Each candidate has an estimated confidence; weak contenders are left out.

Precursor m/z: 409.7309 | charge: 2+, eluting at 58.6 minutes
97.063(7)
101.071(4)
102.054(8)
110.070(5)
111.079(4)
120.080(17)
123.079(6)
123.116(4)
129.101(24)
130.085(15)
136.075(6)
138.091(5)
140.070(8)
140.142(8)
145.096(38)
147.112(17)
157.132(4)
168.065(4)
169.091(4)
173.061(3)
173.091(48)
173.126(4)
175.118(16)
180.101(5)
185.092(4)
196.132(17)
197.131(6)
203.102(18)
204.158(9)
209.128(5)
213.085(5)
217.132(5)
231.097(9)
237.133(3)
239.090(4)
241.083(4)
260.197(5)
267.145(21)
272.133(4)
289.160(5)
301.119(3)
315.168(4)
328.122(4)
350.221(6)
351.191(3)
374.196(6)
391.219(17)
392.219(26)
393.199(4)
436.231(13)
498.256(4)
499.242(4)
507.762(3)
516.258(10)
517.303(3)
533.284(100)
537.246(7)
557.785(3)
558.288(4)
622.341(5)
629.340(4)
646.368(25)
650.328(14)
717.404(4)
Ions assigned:
- 175.118: y(1) +R
- 289.160: y(2) +N
- 436.231: y(3) +F
- 533.284: y(4) +P
- 267.145: y(4)++
- 646.368: y(5) +L
- 717.404: y(6) +A
- 173.091: b(2) +TA
- 272.133: y(2)-NH3
- 516.258: y(4)-NH3
- 629.340: y(5)-NH3
- 315.168: y(5)-NH3++
- 145.096: a(2)
- 120.080: imm F
Ranked matches:
#1 TALPFNR, 99%
Chemical formula: C37H59N11O10 | Matched intensity: 46% | Source protein: LIM domain only protein 7 (LMO7, Q8WWI1) | Position in protein: 306-312 | Neutral mass: 817.447 Da

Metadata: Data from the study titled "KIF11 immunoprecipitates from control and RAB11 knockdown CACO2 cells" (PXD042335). Sample source (organism): Homo sapiens. Sample details: strain: Caco2; material: cell lysate immunoprecipitate. Protease for the digest: trypsin. Spectra were recorded on Q Exactive HF using HCD fragmentation.